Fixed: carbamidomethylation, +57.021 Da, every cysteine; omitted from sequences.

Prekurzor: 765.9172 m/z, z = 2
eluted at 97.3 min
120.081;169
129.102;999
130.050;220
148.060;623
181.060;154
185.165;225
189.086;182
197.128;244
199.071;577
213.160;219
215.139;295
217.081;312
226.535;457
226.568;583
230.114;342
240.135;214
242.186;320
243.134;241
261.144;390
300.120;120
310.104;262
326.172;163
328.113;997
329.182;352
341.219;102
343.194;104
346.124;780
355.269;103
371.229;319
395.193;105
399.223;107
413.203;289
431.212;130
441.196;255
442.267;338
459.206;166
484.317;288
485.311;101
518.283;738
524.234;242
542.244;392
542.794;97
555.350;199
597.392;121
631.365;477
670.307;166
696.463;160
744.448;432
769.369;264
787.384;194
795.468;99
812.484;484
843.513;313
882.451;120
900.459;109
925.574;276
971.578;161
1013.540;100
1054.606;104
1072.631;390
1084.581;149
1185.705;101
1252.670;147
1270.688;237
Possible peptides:
#1 ESEITQVILKELE - very strong
Chemical formula: C67H115N15O25; Precursor error: +0.6 ppm; Bond coverage: 10 of 12; Source protein: M42 family peptidase (CBS1_07220, A0AAE5XCM4); Protein positions: 18-30; Neutral mass: 1529.820 Da; Cleavage: one end was not made by the enzyme; Residues whose order the peaks leave open: E1-S2, K10-E11
What each peak is: 130.050 is y1-H2O, 148.060 is y1, 185.165 is internal VI-CO, 189.086 is a2, 197.128 is internal IT-H2O, 199.071 is b2-H2O, 213.160 is internal VI, 215.139 is internal IT, 217.081 is b2, 230.114 is internal TQ, 242.186 is internal LK, 243.134 is y2-H2O, 261.144 is y2, 328.113 is b3-H2O, 329.182 is internal TQV, 341.219 is internal QVI, 343.194 is internal ITQ, 346.124 is b3, 355.269 is internal ILK, 371.229 is internal LKE, 431.212 is a4, 441.196 is b4-H2O, 442.267 is internal ITQV, 459.206 is b4, 518.283 is y4, 542.244 is b5-H2O, 631.365 is y5, 670.307 is b6-H2O, 744.448 is y6, 769.369 is b7-H2O, 787.384 is b7, 843.513 is y7, 882.451 is b8-H2O, 900.459 is b8, 971.578 is y8, 1013.540 is b9, 1054.606 is y9-H2O, 1072.631 is y9, 1185.705 is y10, 1252.670 is b11-H2O, 1270.688 is b11

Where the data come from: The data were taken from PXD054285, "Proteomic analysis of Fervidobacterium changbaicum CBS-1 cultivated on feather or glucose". In terms of species, the sample is from Fervidobacterium changbaicum. Conditions of this sample: strain: CBS-1; genome: CP026721. The proteins had been digested by trypsin. Acquired on Orbitrap Exploris 480.